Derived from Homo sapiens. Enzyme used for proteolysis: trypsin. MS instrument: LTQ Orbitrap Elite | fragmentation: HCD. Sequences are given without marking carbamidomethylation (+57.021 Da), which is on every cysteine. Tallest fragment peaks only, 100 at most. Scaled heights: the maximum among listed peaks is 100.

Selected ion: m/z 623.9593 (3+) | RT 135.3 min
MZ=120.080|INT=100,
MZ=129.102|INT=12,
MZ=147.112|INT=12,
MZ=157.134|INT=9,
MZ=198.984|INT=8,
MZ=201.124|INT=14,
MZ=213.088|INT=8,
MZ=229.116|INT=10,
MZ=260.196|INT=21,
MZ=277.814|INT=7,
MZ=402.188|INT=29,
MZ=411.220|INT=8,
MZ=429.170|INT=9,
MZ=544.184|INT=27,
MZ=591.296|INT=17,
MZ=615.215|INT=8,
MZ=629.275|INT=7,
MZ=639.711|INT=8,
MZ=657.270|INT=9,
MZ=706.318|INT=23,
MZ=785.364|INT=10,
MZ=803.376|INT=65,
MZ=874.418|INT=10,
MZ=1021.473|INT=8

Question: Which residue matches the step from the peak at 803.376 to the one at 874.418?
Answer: For a gap of 71.042, the match is alanine (A), with residue mass 71.037.

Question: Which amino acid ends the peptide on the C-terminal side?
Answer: The residue is lysine (K).

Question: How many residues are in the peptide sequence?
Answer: The peptide is 17 residues long.

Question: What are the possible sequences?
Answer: LDISMMTGFAPDTDDLK
Confidence in the match: 0.99
Also possible: -

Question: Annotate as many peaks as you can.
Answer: 120.080 -> imm. F, 803.376 -> y7, 402.188 -> y7(2+), 544.184 -> int PDTDD, 706.318 -> y6, 260.196 -> y2, 591.296 -> y5, 201.124 -> a2, 147.112 -> y1, 129.102 -> y1-18, 874.418 -> y8, 229.116 -> b2, 785.364 -> y7-18, 657.270 -> int PDTDDL, 213.088 -> int PD, 411.220 -> b4-18, 1021.473 -> y9

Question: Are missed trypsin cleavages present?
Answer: Count: 0.

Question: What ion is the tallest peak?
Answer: m/z 120.080 is identified as imm. F, representing the immonium ion of phenylalanine.

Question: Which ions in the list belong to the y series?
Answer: y1, y2, y5, y6, y7, y8 and y9.

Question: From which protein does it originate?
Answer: Complement C3 (C3, P01024), residues 1403 to 1419.